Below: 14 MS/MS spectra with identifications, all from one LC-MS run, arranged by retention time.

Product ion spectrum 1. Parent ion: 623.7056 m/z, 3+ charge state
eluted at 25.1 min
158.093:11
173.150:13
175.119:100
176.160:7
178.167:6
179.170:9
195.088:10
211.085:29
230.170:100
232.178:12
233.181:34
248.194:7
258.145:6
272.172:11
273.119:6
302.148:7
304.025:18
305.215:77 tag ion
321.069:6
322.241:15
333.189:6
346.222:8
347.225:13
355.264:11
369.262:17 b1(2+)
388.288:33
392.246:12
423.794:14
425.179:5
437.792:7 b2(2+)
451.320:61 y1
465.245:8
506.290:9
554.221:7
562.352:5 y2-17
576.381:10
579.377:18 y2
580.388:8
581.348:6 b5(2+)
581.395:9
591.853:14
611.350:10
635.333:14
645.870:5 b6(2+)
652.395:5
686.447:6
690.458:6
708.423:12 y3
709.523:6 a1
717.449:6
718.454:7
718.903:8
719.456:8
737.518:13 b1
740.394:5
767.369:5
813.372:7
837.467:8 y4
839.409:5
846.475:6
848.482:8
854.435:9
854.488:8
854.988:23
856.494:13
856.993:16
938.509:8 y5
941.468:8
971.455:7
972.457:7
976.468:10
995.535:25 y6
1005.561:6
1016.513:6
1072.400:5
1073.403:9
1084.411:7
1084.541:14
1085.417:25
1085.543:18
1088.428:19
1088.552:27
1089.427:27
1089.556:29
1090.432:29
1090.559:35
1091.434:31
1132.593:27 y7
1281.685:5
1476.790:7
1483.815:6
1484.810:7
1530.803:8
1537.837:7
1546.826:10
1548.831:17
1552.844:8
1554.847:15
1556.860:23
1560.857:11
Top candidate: [+304.2071]-K[+304.2071]HGTEEQK[+304.2071]
ID confidence: 90%
Modifications: a TMTpro tag on the N-terminus, a TMTpro tag on K1 and a TMTpro tag on K8; Elemental formula: C63[13C]21H140N16[15N]6O24; Mass error: +0.7 ppm; Share of listed intensity explained: 20%

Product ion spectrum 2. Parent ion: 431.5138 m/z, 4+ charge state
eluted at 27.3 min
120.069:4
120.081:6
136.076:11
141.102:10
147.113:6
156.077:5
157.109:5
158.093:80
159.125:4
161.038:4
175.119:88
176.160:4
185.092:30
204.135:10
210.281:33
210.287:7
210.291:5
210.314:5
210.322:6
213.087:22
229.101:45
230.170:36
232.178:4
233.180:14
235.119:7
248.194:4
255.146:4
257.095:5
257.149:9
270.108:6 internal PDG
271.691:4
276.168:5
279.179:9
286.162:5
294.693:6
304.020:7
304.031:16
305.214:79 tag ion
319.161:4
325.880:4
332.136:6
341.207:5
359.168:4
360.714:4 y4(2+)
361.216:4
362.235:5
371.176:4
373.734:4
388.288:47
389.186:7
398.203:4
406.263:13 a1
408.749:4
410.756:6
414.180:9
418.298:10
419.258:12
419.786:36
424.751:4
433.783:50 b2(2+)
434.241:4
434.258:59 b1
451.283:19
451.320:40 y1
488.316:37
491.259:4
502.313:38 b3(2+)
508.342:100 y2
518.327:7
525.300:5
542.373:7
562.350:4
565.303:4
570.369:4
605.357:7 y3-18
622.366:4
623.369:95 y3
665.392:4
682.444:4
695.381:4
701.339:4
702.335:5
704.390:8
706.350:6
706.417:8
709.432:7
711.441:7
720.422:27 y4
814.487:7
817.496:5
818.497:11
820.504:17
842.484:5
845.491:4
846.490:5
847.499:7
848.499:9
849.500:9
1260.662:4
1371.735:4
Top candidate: [+304.2071]-EK[+304.2071]HPDGK[+304.2071]
ID confidence: 99%
Modifications: a TMTpro tag on the N-terminus, a TMTpro tag on K2 and a TMTpro tag on K7; Elemental formula: C58[13C]21H130N14[15N]6O21; Mass error: +0.9 ppm; Share of listed intensity explained: 35%

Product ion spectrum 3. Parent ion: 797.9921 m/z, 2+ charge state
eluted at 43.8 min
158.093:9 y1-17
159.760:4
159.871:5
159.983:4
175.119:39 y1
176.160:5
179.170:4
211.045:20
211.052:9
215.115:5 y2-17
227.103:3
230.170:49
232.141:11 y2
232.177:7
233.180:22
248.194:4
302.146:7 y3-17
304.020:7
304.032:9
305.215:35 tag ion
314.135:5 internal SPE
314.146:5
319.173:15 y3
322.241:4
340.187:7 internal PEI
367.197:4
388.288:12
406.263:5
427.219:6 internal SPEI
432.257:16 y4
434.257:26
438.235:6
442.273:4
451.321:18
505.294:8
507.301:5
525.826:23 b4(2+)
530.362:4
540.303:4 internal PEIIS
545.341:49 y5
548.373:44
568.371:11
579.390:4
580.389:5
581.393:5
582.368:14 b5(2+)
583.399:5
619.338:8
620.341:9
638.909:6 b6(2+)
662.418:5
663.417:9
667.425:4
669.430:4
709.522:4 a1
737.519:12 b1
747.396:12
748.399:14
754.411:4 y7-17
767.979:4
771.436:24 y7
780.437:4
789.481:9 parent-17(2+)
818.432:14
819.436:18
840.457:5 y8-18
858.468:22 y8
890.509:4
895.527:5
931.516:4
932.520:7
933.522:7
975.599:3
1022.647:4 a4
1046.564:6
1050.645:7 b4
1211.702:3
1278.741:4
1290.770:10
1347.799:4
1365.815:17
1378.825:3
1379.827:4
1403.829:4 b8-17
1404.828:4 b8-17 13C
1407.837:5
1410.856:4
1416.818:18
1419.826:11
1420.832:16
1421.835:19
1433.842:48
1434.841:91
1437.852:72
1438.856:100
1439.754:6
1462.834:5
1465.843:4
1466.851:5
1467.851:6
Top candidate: [+304.2071]-K[+304.2071]SPEIISGR
ID confidence: 99%
Modifications: a TMTpro tag on the N-terminus and a TMTpro tag on K1; Elemental formula: C58[13C]14H125N15[15N]4O20; Mass error: -0.2 ppm; Share of listed intensity explained: 28%

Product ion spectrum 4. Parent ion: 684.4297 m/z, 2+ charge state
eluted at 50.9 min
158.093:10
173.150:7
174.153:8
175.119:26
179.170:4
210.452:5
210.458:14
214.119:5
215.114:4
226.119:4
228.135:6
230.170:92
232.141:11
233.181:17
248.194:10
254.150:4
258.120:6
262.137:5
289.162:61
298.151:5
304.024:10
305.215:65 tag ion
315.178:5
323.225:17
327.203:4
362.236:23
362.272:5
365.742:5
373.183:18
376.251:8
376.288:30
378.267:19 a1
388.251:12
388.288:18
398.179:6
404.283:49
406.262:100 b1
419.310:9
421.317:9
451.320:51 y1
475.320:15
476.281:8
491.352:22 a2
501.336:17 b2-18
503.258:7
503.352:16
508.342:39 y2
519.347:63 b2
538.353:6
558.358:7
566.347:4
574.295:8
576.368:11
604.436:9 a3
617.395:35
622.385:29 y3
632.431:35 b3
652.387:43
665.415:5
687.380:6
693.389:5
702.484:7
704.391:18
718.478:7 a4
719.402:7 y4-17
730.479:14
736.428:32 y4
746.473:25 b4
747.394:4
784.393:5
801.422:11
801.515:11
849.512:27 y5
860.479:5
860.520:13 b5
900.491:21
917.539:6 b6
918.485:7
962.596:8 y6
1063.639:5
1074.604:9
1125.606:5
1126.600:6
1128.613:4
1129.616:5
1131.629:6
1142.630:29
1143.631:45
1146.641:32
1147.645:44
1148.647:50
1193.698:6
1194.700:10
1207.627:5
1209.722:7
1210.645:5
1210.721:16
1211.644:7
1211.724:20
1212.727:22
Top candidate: [+304.2071]-TILNNGK[+304.2071]
ID confidence: 99%
Modifications: a TMTpro tag on the N-terminus and a TMTpro tag on K7; Elemental formula: C48[13C]14H108N12[15N]4O17; Mass error: +1.4 ppm; Share of listed intensity explained: 33%

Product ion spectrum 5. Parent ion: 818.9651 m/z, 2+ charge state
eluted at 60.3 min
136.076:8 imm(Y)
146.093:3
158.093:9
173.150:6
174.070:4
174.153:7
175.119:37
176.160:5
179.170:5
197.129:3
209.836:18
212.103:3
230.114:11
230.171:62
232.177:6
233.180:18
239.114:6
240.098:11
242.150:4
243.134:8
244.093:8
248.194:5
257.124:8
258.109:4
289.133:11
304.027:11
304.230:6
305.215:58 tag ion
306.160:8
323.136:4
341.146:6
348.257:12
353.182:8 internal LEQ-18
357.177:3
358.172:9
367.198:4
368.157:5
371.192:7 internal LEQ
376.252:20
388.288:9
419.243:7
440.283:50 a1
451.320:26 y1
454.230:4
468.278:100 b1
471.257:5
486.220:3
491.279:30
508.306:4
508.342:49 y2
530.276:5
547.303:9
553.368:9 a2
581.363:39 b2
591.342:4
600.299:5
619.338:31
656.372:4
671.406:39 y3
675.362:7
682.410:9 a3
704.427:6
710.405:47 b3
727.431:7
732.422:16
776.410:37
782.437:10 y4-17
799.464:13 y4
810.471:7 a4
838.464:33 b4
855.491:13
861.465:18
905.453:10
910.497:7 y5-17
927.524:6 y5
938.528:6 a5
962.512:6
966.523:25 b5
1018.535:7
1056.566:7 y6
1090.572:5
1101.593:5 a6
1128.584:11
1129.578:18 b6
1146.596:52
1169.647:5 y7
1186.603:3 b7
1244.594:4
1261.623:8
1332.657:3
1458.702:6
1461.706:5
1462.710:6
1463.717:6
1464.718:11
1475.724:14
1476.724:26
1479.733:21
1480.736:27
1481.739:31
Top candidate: [+304.2071]-YLEQQYGK[+304.2071]
ID confidence: 99%
Modifications: a TMTpro tag on the N-terminus and a TMTpro tag on K8; Elemental formula: C63[13C]14H119N13[15N]4O21; Mass error: +2.4 ppm; Share of listed intensity explained: 42%

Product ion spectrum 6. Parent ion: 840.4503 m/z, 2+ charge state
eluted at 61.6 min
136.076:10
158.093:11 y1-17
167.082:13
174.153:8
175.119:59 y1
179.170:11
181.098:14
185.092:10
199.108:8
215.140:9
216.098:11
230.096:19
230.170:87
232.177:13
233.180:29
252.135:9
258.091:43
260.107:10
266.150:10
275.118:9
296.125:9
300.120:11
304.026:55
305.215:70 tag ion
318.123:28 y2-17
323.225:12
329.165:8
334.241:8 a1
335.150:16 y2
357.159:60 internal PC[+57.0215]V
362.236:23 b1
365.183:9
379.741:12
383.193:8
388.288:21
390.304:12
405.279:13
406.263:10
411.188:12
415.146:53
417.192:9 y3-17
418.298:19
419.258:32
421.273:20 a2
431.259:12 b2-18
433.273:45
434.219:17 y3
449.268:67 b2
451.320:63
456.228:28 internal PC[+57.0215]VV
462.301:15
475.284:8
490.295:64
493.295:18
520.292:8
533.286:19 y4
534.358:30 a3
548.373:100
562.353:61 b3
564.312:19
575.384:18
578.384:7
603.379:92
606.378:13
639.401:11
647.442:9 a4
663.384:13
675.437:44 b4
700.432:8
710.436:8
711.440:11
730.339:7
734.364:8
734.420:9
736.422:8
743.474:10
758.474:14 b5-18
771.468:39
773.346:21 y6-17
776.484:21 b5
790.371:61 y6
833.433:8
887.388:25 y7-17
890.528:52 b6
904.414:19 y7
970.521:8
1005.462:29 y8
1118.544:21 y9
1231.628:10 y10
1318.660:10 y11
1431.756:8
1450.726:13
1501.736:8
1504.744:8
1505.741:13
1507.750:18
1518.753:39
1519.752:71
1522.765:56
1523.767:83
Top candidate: [+304.2071]-GSIITNPC[+57.0215]VVC[+57.0215]R
ID confidence: 99%
Modifications: a TMTpro tag on the N-terminus, carbamidomethylation on C8 and carbamidomethylation on C11; Elemental formula: C64[13C]7H123N19[15N]2O21S2; Mass error: +2.4 ppm; Share of listed intensity explained: 36%

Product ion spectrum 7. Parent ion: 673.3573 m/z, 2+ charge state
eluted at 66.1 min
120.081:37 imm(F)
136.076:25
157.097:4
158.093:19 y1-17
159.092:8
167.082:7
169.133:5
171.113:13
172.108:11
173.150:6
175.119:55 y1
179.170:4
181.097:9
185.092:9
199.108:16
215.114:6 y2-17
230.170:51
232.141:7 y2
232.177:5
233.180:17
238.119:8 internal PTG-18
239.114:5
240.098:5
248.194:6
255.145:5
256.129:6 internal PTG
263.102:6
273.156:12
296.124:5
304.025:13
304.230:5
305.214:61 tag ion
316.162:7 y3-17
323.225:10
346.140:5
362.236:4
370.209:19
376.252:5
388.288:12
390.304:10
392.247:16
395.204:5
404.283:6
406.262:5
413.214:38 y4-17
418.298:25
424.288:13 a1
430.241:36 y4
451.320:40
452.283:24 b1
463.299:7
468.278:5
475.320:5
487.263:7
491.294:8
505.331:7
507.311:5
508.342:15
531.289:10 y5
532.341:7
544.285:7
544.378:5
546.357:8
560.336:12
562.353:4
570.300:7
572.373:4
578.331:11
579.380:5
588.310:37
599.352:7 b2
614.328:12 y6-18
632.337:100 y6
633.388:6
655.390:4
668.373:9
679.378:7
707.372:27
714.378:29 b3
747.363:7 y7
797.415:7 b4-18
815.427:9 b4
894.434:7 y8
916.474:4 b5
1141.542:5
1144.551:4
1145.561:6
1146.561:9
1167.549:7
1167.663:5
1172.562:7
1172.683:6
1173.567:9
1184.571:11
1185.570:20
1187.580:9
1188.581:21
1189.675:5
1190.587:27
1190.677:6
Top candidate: [+304.2071]-FFDTTPTGR
ID confidence: 99%
Modifications: a TMTpro tag on the N-terminus; Elemental formula: C55[13C]7H93N13[15N]2O18; Mass error: +0.1 ppm; Share of listed intensity explained: 39%

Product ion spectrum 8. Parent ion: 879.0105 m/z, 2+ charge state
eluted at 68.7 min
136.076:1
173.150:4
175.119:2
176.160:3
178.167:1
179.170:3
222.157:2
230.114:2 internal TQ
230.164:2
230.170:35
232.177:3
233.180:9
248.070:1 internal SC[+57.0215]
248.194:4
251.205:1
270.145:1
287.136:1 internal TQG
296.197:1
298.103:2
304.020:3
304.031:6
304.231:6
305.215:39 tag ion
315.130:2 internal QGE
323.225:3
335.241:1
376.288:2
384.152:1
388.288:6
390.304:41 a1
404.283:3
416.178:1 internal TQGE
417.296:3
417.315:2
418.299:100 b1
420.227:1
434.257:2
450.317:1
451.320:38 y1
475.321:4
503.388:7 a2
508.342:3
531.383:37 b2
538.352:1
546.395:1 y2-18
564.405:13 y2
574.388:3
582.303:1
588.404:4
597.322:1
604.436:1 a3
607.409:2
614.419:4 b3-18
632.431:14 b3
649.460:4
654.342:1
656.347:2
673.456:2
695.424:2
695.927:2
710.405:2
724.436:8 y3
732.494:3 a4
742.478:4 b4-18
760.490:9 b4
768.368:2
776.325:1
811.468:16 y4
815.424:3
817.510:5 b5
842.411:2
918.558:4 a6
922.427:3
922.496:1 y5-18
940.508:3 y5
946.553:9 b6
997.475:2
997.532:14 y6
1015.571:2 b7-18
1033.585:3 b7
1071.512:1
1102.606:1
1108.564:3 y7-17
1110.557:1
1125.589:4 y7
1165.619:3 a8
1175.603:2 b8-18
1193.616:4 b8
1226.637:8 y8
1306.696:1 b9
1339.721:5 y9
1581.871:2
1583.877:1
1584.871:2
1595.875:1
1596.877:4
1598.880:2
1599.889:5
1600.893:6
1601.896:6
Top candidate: [+304.2071]-LITQGESC[+57.0215]LK[+304.2071]
ID confidence: 99%
Modifications: a TMTpro tag on the N-terminus, carbamidomethylation on C8 and a TMTpro tag on K10; Elemental formula: C64[13C]14H135N15[15N]4O23S; Mass error: +0.8 ppm; Share of listed intensity explained: 68%

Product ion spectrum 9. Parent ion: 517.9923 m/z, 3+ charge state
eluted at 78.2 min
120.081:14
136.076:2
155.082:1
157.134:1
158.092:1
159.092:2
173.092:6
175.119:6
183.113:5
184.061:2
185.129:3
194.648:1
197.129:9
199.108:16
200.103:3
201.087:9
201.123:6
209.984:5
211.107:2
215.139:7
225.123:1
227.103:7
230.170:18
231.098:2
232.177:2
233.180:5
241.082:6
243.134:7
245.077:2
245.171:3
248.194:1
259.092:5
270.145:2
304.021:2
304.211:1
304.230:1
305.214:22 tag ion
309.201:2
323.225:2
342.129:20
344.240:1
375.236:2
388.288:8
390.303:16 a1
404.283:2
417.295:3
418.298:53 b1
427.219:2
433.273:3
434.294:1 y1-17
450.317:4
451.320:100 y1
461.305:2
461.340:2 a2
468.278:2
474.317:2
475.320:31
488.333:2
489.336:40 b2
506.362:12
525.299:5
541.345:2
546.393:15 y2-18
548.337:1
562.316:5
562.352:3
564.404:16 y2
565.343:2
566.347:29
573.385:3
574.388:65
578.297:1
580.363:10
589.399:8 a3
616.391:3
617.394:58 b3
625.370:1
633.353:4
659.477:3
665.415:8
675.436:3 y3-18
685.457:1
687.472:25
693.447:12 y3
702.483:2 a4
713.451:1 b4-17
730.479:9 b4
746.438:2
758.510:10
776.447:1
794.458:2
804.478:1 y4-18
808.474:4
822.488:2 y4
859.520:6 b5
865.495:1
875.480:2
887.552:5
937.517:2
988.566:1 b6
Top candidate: [+304.2071]-IAQLEEIK[+304.2071]
ID confidence: 99%
Modifications: a TMTpro tag on the N-terminus and a TMTpro tag on K8; Elemental formula: C58[13C]14H124N12[15N]4O20; Mass error: +1.4 ppm; Share of listed intensity explained: 44%

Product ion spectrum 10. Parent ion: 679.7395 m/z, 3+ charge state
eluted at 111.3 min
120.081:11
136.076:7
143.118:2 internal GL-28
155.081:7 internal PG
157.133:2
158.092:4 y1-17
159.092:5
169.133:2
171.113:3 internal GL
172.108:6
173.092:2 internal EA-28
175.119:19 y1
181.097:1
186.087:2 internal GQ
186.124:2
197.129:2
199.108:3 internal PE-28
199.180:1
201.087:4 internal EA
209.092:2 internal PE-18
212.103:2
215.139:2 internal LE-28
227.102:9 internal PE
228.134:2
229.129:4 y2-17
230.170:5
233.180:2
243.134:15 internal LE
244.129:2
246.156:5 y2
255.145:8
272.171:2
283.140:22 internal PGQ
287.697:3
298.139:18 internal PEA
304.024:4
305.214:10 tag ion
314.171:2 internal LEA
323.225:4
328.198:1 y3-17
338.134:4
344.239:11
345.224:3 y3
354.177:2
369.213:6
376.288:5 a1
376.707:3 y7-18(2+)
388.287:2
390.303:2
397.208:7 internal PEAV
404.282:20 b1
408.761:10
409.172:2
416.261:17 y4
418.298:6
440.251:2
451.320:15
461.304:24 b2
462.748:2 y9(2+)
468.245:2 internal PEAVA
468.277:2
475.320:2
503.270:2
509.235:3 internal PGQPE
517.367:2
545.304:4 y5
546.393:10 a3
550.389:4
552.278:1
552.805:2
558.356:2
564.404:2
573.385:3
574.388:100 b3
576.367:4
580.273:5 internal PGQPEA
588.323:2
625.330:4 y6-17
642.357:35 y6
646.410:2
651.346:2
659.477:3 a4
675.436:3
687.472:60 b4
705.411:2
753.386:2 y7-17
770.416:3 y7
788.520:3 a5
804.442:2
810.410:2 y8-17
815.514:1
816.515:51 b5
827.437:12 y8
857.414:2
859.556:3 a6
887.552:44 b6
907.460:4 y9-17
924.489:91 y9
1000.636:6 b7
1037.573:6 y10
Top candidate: [+304.2071]-VGLLEALLPGQPEAVAR
ID confidence: 99%
Modifications: a TMTpro tag on the N-terminus; Elemental formula: C86[13C]7H158N22[15N]2O26; Mass error: +0.6 ppm; Share of listed intensity explained: 79%

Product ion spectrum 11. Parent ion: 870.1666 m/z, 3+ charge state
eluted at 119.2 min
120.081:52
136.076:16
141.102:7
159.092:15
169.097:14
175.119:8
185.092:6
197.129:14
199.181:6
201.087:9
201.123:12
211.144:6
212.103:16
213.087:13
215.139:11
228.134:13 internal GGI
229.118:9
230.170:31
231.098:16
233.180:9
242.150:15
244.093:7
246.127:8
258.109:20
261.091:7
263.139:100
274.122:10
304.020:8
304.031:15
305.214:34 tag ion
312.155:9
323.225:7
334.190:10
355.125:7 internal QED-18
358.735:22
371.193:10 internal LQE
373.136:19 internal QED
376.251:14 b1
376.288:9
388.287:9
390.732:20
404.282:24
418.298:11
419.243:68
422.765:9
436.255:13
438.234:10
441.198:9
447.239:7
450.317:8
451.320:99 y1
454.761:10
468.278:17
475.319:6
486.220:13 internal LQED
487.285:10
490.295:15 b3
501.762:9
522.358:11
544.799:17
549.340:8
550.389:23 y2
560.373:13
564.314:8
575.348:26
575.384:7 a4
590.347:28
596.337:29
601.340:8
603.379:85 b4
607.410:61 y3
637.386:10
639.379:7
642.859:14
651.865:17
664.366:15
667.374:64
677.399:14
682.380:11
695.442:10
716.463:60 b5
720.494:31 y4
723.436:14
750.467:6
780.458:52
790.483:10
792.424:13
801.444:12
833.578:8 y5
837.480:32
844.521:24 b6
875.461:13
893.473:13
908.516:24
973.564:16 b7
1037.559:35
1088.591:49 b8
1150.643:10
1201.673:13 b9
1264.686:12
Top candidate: [+304.2071]-AGGILQEDITEAC[+57.0215]LILGVK[+304.2071]
ID confidence: 99%
Modifications: a TMTpro tag on the N-terminus, carbamidomethylation on C13 and a TMTpro tag on K19; Elemental formula: C103[13C]14H200N24[15N]4O35S; Mass error: -0.9 ppm; Share of listed intensity explained: 31%

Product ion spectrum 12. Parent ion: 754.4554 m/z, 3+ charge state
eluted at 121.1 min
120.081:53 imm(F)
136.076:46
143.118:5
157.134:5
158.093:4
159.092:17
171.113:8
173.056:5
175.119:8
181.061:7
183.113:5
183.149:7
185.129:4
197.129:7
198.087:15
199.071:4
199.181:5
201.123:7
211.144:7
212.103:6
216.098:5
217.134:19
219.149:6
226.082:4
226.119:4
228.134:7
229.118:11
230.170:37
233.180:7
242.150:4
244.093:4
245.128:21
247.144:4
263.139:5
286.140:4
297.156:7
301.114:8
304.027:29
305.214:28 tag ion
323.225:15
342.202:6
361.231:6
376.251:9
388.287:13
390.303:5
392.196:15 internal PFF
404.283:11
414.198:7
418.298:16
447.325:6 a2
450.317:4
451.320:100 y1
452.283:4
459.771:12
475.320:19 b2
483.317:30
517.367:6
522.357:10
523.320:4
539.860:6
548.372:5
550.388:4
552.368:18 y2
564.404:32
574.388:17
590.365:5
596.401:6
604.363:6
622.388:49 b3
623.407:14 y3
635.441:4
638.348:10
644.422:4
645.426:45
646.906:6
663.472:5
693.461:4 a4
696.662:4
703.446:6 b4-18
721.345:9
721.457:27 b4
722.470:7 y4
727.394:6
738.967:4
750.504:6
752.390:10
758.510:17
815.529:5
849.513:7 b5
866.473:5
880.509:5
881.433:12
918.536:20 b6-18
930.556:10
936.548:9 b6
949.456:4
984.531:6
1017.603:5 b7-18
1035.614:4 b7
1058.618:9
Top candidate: [+304.2071]-GIFVQSVLPFFVATK[+304.2071]
ID confidence: 98%
Modifications: a TMTpro tag on the N-terminus and a TMTpro tag on K15; Elemental formula: C98[13C]14H175N19[15N]4O25; Mass error: -1.6 ppm; Share of listed intensity explained: 33%
Probable co-eluting peptide: [+304.2071]-IGVAIGDQILDLSVIK[+304.2071] (3+, m/z 754.80): y2 564.404, b3 574.388, b4 645.426, y3 663.472, y4 750.504, b5 758.510, b6 815.529, b7 930.556, b8 1058.618

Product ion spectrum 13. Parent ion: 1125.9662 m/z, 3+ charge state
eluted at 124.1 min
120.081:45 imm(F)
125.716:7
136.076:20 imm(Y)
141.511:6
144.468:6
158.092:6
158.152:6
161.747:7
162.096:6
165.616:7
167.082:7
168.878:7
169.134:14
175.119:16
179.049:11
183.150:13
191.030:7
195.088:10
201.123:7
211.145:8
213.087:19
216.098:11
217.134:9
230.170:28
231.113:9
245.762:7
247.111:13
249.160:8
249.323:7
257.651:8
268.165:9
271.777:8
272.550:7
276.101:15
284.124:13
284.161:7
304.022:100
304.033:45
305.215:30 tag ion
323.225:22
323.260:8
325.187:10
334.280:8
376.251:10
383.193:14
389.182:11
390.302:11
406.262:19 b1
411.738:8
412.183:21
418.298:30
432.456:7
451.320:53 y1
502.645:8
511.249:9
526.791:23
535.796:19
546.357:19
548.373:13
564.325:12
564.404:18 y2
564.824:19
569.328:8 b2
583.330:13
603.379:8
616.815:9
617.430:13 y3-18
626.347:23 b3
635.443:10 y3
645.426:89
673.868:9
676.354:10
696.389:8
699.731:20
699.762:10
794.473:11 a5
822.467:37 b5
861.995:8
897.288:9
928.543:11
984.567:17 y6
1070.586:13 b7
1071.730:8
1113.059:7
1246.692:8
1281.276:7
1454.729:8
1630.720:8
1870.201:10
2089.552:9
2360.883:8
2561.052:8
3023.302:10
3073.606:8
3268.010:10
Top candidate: [+304.2071]-TYGPVFTLYLGSQPTVILHGYEAIK[+304.2071]
ID confidence: 90%
Modifications: a TMTpro tag on the N-terminus and a TMTpro tag on K25; Elemental formula: C148[13C]14H249N31[15N]4O42; Mass error: -0.2 ppm; Share of listed intensity explained: 23%

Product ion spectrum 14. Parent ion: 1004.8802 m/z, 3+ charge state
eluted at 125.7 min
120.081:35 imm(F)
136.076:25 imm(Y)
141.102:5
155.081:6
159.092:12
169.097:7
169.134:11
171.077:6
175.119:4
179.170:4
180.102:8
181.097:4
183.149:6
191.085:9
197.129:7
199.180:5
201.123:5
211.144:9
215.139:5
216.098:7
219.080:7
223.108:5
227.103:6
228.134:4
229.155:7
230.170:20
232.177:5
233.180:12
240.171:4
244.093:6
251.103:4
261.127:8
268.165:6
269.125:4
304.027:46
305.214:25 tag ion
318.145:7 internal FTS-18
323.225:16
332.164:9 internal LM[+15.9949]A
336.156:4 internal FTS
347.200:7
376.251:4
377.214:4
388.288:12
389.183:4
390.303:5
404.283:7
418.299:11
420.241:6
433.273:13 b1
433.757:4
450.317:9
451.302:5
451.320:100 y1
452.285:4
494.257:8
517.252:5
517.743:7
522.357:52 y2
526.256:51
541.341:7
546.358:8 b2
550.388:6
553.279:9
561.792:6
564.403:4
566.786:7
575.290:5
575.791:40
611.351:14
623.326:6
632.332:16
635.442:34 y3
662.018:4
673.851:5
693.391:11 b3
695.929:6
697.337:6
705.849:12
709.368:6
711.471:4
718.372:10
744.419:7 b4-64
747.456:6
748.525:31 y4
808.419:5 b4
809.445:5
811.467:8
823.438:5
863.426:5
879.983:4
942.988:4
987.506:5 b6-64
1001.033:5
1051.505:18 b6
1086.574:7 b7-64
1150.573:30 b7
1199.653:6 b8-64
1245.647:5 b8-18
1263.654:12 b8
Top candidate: [+304.2071]-QLM[+15.9949]DNEVLM[+15.9949]AFTSYATIILAK[+304.2071]
ID confidence: 99%
Modifications: a TMTpro tag on the N-terminus, oxidation on M3, oxidation on M9 and a TMTpro tag on K21; Elemental formula: C123[13C]14H224N26[15N]4O40S2; Mass error: -0.7 ppm; Share of listed intensity explained: 41%

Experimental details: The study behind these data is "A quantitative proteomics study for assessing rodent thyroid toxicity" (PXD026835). Taxonomy: Rattus norvegicus. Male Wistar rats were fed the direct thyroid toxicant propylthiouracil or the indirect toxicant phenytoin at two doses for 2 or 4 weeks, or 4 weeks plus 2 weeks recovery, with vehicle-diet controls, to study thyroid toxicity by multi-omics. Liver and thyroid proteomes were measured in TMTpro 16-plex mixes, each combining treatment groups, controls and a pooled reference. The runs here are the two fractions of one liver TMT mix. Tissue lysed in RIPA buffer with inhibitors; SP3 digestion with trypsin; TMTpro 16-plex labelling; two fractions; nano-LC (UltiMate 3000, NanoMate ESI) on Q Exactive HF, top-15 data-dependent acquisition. Experimental condition: strain: Wistar (RjHan:WI), male; material: liver; fraction: 1. The sample was digested using trypsin. Fragmentation by HCD; spectra measured on Q Exactive HF.